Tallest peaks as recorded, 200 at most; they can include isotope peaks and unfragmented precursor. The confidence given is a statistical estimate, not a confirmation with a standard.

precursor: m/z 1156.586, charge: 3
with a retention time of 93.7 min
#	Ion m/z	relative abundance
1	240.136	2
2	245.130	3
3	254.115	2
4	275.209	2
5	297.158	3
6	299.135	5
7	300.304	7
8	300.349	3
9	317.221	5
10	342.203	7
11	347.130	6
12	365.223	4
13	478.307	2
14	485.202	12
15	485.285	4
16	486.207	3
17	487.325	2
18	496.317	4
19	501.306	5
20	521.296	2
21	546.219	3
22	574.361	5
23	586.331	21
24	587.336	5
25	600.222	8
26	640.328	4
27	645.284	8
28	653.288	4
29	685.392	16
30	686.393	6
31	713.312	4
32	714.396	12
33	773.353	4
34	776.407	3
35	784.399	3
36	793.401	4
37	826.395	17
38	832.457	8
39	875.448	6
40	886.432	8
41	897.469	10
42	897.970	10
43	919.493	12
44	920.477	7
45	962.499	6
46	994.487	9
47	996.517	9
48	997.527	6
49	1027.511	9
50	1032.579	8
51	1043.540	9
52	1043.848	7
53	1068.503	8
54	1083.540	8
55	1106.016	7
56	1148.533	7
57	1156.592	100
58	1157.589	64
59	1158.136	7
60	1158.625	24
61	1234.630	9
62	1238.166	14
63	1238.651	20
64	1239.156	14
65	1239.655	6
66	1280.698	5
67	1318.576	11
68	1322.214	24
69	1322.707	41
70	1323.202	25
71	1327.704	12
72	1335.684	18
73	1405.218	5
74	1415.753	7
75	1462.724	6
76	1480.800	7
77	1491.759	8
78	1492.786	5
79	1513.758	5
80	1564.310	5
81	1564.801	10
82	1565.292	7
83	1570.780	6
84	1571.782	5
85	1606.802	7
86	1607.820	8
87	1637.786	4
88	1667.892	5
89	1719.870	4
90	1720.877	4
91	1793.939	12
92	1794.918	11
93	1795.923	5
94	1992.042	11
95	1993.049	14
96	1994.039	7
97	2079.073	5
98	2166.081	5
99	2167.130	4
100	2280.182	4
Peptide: GKNEDIDRVPFLNSYIDGVTMEEATVSGILGK (highly likely, 90%)
Modifications: none | Chemical formula: C151H243N39O52S | Matched intensity: 8% | Cleavages seen: 10 of 31 | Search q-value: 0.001 | Protein: Zinc finger CCCH-type antiviral protein 1 (Zc3hav1, Q3UPF5) | Taxon: Mus musculus
Peak identities: 317.221: y3 +LGK | 487.325: y5 +GI | 574.361: y6 +S | 1234.630: y12 | 1335.684: y13 +T | 1491.759: y15 +GV | 1606.802: y16 +D | 1719.870: y17 +I | 1027.511: b9 | 793.401: b14(2+) | 784.399: b14-H2O(2+) | 1720.877: y17 13C

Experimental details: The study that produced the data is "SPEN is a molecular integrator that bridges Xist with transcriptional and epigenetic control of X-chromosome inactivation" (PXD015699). The sample was sourced from Mus musculus. Experimental condition: material: nuclear extract; extract: GFP-trap immunoprecipitate. The proteins were cleaved with trypsin. The fragmentation method was HCD, and the measurements were made on Q Exactive HF-X.